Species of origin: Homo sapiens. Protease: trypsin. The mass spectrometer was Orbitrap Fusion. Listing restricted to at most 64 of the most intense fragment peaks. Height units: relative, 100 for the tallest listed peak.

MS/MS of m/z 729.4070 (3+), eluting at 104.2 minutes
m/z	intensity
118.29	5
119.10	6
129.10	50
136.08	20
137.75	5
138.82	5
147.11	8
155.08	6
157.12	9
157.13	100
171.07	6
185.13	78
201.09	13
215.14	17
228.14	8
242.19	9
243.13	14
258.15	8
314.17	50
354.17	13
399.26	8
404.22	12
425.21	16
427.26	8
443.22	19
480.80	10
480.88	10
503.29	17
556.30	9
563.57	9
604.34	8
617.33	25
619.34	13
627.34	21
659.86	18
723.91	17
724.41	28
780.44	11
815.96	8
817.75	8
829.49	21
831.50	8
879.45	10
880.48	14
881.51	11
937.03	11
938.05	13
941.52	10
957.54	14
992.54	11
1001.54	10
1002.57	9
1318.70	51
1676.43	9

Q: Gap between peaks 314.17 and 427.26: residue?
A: Taking the difference yields 113.09, in agreement with leucine or isoleucine (L/I), residue mass 113.08.

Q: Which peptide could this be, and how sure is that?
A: AIELEAIKPTYQVLNVQEK
Confidence in the match: 99%

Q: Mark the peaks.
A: 129.10 [y1-H2O] | 136.08 [immonium Y] | 147.11 [y1] | 157.13 [a2] | 185.13 [b2] | 201.09 [internal-EA] | 215.14 [internal-IE-CO] | 228.14 [internal-QV] | 242.19 [internal-IK] | 243.13 [internal-IE] | 258.15 [y2-H2O] | 314.17 [b3] | 399.26 [a4] | 404.22 [y3] | 427.26 [b4] | 443.22 [internal-ELEA] | 503.29 [y4] | 556.30 [b5] | 617.33 [y5] | 627.34 [b6] | 659.86 [y11++] | 723.91 [y12++] | 724.41 [y12++ iso1] | 780.44 [y13++] | 815.96 [y14++] | 829.49 [y7] | 880.48 [y15++] | 937.03 [y16++] | 957.54 [y8] | 992.54 [y17-H2O++] | 1001.54 [y17++] | 1318.70 [y11]